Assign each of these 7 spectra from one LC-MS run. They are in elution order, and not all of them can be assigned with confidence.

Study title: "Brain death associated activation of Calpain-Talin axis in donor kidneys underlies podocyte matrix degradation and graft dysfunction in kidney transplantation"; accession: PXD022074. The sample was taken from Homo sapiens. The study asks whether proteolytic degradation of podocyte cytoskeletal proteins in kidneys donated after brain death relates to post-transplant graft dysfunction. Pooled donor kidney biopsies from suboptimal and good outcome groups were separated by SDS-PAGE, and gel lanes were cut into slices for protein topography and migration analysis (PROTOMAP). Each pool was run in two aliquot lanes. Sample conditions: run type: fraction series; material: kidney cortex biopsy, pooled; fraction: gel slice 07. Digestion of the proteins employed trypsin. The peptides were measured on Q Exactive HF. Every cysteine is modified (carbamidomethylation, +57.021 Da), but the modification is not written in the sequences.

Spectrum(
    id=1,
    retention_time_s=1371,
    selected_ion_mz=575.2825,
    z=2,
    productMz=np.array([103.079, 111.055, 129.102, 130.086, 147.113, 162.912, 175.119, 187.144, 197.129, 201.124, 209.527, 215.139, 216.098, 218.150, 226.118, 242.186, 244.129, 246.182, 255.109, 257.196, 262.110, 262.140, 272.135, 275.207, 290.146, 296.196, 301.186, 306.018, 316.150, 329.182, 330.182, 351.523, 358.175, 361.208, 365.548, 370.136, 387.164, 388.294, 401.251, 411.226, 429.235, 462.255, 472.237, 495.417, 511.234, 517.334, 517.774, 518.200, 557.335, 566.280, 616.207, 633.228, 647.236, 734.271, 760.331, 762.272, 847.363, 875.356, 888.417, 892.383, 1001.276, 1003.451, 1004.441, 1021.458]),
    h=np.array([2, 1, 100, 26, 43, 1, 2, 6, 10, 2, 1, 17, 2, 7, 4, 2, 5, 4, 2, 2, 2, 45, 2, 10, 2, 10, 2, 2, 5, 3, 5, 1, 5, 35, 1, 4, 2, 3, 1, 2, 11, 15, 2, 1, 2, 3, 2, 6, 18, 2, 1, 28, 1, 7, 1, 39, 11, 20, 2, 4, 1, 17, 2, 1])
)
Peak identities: 129.10 y1-H2O, 130.09 y1-NH3, 147.11 y1, 255.11 b2-NH3, 257.20 y2-H2O, 272.14 b2, 275.21 y2, 370.14 b3-NH3, 387.16 b3, 388.29 y3, 517.33 y4, 517.77 y8²⁺, 518.20 b4, 566.28 parent-H2O²⁺, 616.21 b5-NH3, 633.23 b5, 762.27 b6, 847.36 a7, 875.36 b7, 1003.45 b8
Matches:
1. DRDMDELKK [high]
Elemental formula: C46H80N14O18S
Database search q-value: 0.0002
Precursor neutral mass: 1148.550 Da
Stretches of unproven order: none

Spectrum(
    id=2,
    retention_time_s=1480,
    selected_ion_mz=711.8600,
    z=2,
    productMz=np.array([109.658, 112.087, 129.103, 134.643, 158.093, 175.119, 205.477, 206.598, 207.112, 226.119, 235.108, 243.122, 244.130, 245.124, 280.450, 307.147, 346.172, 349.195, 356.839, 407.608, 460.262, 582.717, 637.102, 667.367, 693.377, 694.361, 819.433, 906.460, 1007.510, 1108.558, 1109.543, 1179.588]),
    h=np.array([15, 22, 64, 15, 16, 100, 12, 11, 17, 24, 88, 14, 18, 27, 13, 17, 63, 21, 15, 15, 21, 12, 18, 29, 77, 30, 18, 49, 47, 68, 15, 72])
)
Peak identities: 112.09 Imm-R-NH3, 158.09 y1-NH3, 175.12 y1, 226.12 b2-H2O, 244.13 b2, 819.43 y8, 906.46 y9, 1007.51 y10, 1108.56 y11, 1179.59 y12
Matches:
1. DKATTSGSNSISVR [fairly high]
Elemental formula: C56H99N19O24
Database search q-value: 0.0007
Precursor neutral mass: 1421.705 Da
Stretches of unproven order: D1-K2, G7-V13

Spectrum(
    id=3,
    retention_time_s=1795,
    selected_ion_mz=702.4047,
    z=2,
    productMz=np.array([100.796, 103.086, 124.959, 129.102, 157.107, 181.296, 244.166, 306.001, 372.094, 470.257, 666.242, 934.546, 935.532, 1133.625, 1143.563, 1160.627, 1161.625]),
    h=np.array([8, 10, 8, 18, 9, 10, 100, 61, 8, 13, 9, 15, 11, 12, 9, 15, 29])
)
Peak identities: 129.10 y1-H2O, 244.17 y2, 470.26 y4, 934.55 b9, 1133.63 y11-NH3, 1160.63 b11
Matches:
1. RPLVTPQAAPEPK [low]
Precursor neutral mass: 1402.795 Da

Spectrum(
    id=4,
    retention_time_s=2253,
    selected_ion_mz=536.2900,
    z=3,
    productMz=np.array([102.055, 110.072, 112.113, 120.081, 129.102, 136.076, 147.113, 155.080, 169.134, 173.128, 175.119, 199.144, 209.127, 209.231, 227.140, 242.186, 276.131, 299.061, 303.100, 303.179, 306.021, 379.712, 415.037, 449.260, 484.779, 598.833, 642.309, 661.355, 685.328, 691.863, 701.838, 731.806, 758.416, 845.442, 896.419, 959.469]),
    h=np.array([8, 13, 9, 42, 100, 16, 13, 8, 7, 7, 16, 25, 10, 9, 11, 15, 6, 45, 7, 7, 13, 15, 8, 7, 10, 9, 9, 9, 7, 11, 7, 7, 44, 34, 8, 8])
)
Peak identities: 102.06 Imm-E, 129.10 y1-H2O, 147.11 y1, 242.19 b2, 379.71 b7²⁺, 758.42 b7, 845.44 b8
Matches:
1. KLMSLANSSEGKVDK [fairly high]
Elemental formula: C67H119N19O24S
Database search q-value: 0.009
Precursor neutral mass: 1605.848 Da
Stretches of unproven order: K1-L2, M3-N7, S9-D14

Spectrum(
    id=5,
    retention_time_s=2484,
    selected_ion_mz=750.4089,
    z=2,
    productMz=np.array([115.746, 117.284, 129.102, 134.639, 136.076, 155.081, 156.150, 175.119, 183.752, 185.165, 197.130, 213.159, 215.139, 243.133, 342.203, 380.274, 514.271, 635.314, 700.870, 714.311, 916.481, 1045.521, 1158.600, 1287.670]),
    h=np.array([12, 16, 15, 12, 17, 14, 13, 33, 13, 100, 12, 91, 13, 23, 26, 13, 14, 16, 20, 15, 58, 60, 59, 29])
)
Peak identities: 175.12 y1, 185.17 a2, 213.16 b2, 215.14 internal-LE-CO, 243.13 internal-LE, 342.20 b3, 514.27 y8-H2O²⁺, 635.31 y10-H2O²⁺, 700.87 y11²⁺, 916.48 y7, 1045.52 y8, 1158.60 y9, 1287.67 y10
Matches:
1. VLELENELQKER [high]
Elemental formula: C64H110N18O23
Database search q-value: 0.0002
Precursor neutral mass: 1498.803 Da
Stretches of unproven order: N6-E11

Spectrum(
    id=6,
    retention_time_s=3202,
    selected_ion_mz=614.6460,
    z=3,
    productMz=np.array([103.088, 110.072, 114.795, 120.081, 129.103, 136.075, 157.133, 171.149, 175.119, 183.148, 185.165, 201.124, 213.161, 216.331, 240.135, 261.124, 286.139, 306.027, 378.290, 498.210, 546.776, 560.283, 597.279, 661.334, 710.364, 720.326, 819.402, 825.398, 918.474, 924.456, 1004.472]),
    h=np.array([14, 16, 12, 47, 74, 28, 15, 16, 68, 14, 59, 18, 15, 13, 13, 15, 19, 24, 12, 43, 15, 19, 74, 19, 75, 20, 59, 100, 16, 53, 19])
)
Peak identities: 120.08 Imm-F, 136.08 Imm-Y, 175.12 y1, 185.17 internal-LV-CO, 213.16 internal-LV, 498.21 y3, 597.28 y4, 710.36 y5, 720.33 b6, 819.40 b7, 825.40 y6, 918.47 b8, 924.46 y7
Matches:
1. NTFNKDVVVDLVCYR [high]
Elemental formula: C81H128N22O25S
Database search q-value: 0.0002
Precursor neutral mass: 1840.916 Da
Stretches of unproven order: N1-D6, C13-Y14

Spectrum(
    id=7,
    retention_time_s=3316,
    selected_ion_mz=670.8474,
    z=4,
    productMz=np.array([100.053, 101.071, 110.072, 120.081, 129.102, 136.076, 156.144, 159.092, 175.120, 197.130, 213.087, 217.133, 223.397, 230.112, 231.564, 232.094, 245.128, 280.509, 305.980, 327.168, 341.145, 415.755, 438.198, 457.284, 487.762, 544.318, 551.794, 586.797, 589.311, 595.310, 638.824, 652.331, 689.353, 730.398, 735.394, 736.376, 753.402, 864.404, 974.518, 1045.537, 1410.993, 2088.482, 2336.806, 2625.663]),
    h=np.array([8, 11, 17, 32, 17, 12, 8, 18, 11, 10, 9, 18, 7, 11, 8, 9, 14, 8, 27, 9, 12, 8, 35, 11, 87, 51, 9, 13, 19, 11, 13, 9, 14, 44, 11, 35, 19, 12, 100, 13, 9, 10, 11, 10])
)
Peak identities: 101.07 a1, 110.07 Imm-H, 120.08 Imm-F, 159.09 Imm-W, 175.12 y1, 213.09 internal-PD, 217.13 internal-FP-CO, 232.09 internal-SSG, 245.13 internal-FP, 341.15 internal-PDQ, 438.20 internal-PPDQ, 457.28 y4, 487.76 y8²⁺, 544.32 y5, 551.79 y10²⁺, 586.80 b10-H2O²⁺, 589.31 b5-NH3, 595.31 y11²⁺, 638.82 y12²⁺, 652.33 b11²⁺, 689.35 y13²⁺, 730.40 y6, 735.39 b6-H2O, 736.38 b6-NH3, 753.40 b6, 974.52 y8, 1045.54 y9
Matches:
1. QLLHNFPPDQLTSSGAPFWSGPKR [fairly high]
Elemental formula: C123H182N34O34
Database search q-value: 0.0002
Precursor neutral mass: 2679.360 Da
Stretches of unproven order: Q1-F6, P7-L11, P17-F18, G21-K23